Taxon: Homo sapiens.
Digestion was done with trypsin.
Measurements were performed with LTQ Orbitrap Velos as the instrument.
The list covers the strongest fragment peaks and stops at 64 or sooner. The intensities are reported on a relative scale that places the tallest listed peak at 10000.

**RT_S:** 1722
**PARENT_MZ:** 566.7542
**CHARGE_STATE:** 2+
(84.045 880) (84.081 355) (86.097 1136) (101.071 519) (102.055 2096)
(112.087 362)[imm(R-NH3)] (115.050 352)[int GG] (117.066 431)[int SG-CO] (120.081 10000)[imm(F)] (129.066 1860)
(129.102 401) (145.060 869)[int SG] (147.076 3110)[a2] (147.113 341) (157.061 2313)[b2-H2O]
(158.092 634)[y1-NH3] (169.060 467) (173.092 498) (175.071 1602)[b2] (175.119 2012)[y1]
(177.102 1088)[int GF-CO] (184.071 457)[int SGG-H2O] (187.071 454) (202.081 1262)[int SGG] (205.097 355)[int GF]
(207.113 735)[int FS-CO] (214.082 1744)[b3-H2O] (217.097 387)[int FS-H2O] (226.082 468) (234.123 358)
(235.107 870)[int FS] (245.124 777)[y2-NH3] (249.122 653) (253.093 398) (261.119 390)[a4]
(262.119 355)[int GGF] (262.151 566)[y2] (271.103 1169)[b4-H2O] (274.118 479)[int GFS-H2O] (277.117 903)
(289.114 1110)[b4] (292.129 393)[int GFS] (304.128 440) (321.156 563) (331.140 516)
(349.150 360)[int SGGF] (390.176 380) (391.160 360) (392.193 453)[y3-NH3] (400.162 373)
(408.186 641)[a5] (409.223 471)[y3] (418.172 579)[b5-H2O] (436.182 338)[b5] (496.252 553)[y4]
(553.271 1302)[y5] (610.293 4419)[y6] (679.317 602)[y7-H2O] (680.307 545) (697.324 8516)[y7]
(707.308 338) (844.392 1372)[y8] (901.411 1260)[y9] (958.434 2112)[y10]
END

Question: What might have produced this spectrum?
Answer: SSGGFSGGSFSR
Reliability: firm

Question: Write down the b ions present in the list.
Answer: b2, b4 and b5.

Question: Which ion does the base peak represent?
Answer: It is imm(F) at m/z 120.081: the immonium ion of phenylalanine.